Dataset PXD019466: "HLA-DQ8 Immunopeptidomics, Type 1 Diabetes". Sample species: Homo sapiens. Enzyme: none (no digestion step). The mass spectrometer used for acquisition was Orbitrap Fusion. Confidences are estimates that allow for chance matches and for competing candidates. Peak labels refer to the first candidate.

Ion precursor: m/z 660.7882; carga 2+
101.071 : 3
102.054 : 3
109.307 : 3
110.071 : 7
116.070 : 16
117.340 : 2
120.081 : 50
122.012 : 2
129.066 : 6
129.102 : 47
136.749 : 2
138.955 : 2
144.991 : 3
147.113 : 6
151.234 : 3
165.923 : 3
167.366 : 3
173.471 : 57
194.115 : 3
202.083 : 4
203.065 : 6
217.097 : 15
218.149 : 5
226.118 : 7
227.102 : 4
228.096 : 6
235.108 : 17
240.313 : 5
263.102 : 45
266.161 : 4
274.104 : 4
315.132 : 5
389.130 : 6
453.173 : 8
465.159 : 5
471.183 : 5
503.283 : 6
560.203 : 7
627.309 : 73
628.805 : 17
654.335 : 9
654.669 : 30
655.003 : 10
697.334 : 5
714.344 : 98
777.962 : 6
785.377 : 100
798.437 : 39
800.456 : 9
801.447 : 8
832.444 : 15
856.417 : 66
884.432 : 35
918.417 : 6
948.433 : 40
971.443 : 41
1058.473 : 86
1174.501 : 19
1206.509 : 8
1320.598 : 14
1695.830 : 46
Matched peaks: 116.070 y1+, 627.309 y5+, 714.344 y6+, 785.377 y7+, 856.417 y8+, 971.443 y9+, 1058.473 y10+, 263.102 b2+, 465.159 b4+, 227.102 y2-H2O+, 235.108 a2+, 203.065 DS internal, 274.104 SDA internal, 389.130 DSDA internal, 102.054 imm(E), 120.081 imm(F)
Putative IDs:
1. FDSDAASPREEP	high
Molecular formula: C55H81N15O23
Monoisotopic mass: 1319.5630 Da
Intensity explained: 53%
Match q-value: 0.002
From protein: HLA class I histocompatibility antigen, B alpha chain (HLA-B, P01889)
Location: 60-71
Species: Homo sapiens
Observed mass: 1319.562 Da
Order taken from the database: F1-D2, P8-E11